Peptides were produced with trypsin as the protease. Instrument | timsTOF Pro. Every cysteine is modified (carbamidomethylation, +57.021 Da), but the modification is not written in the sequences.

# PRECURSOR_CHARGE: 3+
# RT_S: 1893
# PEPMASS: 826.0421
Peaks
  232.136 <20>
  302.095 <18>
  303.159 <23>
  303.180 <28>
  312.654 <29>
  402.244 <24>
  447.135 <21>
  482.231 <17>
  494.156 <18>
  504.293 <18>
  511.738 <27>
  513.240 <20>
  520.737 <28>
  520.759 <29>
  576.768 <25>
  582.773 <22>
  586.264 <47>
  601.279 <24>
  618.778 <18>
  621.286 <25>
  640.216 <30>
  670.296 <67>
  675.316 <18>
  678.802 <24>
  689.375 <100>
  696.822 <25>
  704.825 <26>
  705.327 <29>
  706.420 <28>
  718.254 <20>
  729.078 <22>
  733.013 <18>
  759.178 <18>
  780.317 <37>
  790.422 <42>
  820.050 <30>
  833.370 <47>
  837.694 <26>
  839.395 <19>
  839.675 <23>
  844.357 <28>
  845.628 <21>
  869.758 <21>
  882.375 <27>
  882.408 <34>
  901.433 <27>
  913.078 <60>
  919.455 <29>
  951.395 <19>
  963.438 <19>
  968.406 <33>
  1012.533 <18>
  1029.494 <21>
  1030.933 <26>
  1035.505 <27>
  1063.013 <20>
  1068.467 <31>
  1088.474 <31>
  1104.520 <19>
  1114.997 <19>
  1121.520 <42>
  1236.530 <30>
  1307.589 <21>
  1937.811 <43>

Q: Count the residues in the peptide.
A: It has 23 residues.

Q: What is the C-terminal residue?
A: Residue: arginine (R).

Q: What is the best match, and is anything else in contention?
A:
1. M[+15.9949]NAHVTPDSVTADSDETWTVAGR - 0.99

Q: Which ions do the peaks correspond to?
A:
mz,ion
689.375,y6
670.296,b6
790.422,y7
1121.520,y10
1068.467,b10
820.050,parent-H2O^3+
1236.530,y11
705.327,y13^2+ 13C
919.455,y8
303.180,y3
882.375,b8
704.825,y13^2+
402.244,y4
447.135,internal DSDE
1307.589,y12
951.395,b9-H2O
618.778,y11^2+

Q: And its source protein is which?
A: Thiazole synthase (thiG, B8GWN0), residues 1 to 23.

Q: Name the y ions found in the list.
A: y3, y4, y6, y7, y8, y10, y11, y12 and y13.

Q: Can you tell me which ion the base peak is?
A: m/z 689.375: y6, the last 6 residues (WTVAGR), charge 1+.